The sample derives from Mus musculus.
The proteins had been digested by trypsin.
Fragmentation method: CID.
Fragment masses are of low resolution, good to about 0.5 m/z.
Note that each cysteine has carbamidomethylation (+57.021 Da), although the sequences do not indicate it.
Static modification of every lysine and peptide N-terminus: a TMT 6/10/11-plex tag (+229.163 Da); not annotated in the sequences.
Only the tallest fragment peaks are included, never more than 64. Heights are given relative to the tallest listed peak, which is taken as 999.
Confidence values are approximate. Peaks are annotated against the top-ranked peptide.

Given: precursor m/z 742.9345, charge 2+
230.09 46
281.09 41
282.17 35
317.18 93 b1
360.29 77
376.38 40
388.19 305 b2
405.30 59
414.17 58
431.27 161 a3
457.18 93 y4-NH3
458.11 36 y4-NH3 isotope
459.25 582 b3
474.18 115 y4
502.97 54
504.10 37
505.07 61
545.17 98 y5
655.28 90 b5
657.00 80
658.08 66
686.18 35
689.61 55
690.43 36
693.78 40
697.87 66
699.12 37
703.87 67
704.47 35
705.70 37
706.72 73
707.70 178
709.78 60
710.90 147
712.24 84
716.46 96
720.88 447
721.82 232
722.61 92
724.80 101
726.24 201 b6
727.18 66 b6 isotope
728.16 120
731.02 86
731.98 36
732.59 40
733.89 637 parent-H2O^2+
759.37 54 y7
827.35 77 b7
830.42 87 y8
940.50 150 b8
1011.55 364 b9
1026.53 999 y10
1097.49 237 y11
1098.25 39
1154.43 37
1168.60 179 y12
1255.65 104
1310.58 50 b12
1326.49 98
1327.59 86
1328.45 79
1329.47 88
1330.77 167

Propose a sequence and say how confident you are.
SAAPVATLAPTTR
Estimated probability: 0.99
Other possibilities: none close